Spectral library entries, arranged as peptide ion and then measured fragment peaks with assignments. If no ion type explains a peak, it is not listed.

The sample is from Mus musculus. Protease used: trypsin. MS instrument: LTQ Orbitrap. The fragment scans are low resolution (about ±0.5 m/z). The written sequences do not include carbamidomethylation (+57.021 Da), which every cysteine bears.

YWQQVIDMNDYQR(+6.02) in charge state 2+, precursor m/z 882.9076
1060.54 100 y8; 947.39 93 y7; 832.15 45 y6;
705.35 44 b5; 818.19 40 b6; 701.29 35 y5;
1159.57 29 y9; 699.28 27 y11-H2O²⁺; 1287.48 21 y10;
688.27 18 b5-NH3; 587.22 17 y4; 801.30 16 y12²⁺ or b6-NH3;
708.40 13 y11²⁺; 472.33 12 y3; 606.17 11 b4;
1415.67 9 y11; 800.35 6 b6-H2O; 677.31 6 a5;
350.12 6 b2; 1398.66 6 y11-NH3
Estimated probability: 99%